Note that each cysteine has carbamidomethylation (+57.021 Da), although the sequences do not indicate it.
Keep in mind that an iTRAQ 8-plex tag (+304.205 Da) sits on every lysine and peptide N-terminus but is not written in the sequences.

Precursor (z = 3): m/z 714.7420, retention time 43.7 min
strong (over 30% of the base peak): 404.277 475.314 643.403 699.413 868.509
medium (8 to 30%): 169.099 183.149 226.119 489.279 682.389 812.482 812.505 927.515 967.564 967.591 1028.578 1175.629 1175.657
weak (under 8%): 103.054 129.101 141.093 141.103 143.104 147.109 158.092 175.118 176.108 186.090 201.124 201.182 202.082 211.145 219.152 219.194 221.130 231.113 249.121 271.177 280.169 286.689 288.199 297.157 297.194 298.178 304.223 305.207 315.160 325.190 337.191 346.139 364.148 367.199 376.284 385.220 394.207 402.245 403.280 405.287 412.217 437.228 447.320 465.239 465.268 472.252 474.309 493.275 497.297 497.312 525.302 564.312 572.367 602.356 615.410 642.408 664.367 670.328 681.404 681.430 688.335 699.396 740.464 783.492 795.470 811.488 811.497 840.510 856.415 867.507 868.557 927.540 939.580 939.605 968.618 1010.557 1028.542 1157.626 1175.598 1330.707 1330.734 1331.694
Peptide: VAPAPAGVFTDIPISNIR
Certainty: confident
Chemical formula: C91[13C]7H160N25[15N]O27; Calculated monoisotopic mass: 2141.2151 Da; Error: -5.1 ppm; Matched intensity: 72%; Bond coverage: 17 of 17; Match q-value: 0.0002; Source protein: Dihydrolipoyllysine-residue acetyltransferase component of pyruvate dehydrogenase complex, mitochondrial (Dlat, Q8BMF4); Species: Mus musculus
Peak annotations:
158.092,y1-NH3
175.118,y1
183.149,IP-CO internal
201.124,IS internal
202.082,SN internal
211.145,IP internal
226.119,PAG internal
231.113,FT-H2O internal
249.121,FT internal
271.177,y2-NH3
288.199,y2
297.157,APAG internal
346.139,FTD-H2O internal
364.148,FTD internal
376.284,a1
385.220,y3-NH3
394.207,PAPAG internal
402.245,y3
404.277,b1
412.217,PISN internal
447.320,a2
472.252,y4-NH3
475.314,b2
489.279,y4
493.275,PAPAGV internal
525.302,PISNI internal
572.367,b3
602.356,y5
615.410,a4
643.403,b4
681.404,y6-H2O
682.389,y6-NH3
699.413,y6
740.464,b5
795.470,y7-NH3
811.497,b6
812.505,y7
868.509,b7
927.515,y8
967.591,b8
1010.557,y9-H2O
1028.578,y9
1157.626,y10-H2O
1175.629,y10
1330.734,b11

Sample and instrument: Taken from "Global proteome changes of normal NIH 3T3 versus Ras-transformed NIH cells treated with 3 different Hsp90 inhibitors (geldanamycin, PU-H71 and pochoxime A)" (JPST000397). organism=Mus musculus. Recorded for this sample: material: cultured fibroblast cells; time: 24 h treatment; medium: DMEM with 10% fetal bovine serum; mixed in run: normal NIH-3T3 and Ras-transformed NIH-3T3 cells treated with vehicle (DMSO), geldanamycin, PU-H71 or pochoxime A. The proteins were cleaved with trypsin. The measurements were made on TripleTOF 5600.